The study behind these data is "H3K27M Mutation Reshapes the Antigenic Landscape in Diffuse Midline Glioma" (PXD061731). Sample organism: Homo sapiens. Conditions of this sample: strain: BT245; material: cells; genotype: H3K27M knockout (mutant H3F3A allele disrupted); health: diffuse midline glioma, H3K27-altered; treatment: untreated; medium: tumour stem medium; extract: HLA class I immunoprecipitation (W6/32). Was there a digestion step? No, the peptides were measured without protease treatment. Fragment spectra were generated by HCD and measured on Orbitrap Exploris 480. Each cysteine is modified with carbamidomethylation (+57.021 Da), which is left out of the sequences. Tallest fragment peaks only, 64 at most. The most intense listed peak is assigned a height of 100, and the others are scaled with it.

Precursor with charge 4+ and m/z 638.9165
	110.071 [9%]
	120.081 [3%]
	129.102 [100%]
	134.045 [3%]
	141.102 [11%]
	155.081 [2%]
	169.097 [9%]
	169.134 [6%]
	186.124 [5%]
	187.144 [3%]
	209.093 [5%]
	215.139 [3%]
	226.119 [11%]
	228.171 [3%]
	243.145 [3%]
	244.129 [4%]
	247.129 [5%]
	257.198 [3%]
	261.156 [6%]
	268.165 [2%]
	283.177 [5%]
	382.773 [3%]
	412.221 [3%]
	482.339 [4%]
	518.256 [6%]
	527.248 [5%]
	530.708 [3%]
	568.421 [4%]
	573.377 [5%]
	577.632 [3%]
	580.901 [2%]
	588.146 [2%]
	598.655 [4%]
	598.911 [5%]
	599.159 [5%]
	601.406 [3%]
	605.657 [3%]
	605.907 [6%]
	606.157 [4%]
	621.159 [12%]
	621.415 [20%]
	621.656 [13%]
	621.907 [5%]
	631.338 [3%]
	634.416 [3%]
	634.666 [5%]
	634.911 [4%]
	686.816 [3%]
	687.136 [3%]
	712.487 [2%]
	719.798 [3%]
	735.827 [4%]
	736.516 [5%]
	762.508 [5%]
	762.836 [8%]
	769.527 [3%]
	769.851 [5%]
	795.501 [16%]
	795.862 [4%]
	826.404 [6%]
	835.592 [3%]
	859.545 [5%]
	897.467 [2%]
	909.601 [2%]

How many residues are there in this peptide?
Number of residues: 23.

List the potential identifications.
APVKKLVVKGGKKKKQVLKFTLD
Posterior probability: 0.99

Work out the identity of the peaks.
621.415: y22 4+ isotope, 795.501: y14 2+, 621.159: y22 4+, 141.102: a2, 169.097: b2, 736.516: b7, 634.666: p-NH3 4+, 859.545: y15 2+, 247.129: y2, 762.508: y20 3+, 634.911: p-NH3 4+ isotope, 735.827: b20 3+, 482.339: b9 2+, 634.416: p-H2O 4+, 769.527: b21 3+, 530.708: b15 3+, 719.798: y19 3+, 835.592: b8, 134.045: y1, 120.081: Imm-F, 243.145: int. KGG, 686.816: b19 3+, 268.165: b3